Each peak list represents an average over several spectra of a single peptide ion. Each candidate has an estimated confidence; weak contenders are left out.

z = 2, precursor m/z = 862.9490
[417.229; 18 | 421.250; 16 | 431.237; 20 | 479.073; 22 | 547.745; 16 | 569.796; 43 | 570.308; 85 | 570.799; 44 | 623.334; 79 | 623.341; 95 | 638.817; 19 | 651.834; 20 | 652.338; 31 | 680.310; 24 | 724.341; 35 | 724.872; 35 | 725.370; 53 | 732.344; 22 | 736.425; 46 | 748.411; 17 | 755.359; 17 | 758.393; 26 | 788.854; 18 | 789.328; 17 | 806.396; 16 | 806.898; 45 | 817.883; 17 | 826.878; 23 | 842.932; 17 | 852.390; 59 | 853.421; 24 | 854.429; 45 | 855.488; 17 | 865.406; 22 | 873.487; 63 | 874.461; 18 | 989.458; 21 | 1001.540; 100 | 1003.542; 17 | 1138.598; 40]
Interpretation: LYFYHQHLTTVFR
Reliability: 99%
Mods: none; Calculated mass: 1723.8835 Da; Bonds covered: 8 of 12; Residues whose order the peaks leave open: F3-Y4, V11-R13
Annotated peaks: 421.250: y3, 569.796: y9^2+, 623.341: y5, 724.341: b5, 724.872: y11^2+, 725.370: y11^2+ M+1, 736.425: y6, 806.396: y12^2+, 852.390: b6, 854.429: parent-NH3^2+, 855.488: y7-H2O, 873.487: y7, 989.458: b7, 1001.540: y8, 1138.598: y9

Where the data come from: Sample from Zea mays. The experiment used CID for fragmentation.